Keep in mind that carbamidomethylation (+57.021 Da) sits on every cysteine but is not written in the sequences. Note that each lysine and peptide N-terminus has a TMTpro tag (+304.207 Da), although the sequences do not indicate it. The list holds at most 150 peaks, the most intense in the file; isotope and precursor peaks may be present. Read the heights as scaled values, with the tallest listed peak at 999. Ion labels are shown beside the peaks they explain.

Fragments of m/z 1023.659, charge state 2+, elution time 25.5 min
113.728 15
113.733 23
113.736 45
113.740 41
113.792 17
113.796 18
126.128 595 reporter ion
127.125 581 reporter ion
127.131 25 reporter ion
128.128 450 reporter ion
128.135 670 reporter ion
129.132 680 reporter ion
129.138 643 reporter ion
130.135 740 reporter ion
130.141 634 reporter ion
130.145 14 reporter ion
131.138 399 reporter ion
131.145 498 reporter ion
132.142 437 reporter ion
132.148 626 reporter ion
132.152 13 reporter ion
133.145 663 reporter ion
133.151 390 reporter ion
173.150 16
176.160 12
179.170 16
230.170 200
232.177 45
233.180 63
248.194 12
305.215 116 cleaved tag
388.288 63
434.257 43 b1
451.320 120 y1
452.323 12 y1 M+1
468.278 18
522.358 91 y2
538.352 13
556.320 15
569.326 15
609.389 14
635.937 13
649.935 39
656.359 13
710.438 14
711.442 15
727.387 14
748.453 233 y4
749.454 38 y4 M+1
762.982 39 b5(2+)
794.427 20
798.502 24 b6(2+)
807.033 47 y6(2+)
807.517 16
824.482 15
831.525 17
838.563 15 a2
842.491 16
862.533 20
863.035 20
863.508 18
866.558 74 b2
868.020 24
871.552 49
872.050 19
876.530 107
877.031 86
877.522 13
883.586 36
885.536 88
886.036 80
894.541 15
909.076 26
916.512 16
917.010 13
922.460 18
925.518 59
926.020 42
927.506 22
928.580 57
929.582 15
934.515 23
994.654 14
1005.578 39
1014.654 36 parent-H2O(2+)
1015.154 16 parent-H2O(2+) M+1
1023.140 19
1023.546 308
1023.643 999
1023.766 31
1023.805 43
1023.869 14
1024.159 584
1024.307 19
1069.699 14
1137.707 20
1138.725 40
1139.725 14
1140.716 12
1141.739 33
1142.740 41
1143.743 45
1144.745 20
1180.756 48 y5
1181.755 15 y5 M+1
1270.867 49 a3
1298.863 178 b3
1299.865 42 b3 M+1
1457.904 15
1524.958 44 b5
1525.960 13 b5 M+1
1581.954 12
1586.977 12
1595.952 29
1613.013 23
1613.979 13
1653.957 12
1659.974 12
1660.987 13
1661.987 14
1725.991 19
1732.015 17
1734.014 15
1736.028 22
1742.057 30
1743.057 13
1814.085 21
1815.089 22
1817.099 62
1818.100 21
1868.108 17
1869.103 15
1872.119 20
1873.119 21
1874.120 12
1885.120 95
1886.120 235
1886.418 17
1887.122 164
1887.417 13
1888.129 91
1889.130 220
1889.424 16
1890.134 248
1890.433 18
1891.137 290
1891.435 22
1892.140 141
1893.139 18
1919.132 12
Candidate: EKKPEAK - 0.80
Observed mass: 2045.303 Da

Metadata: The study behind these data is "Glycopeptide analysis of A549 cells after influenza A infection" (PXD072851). Experimental condition: organism: Homo sapiens; influenza A virus; strain: A549; material: cells; fraction: F14. Protein digestion was performed with trypsin. Ions fragmented via HCD.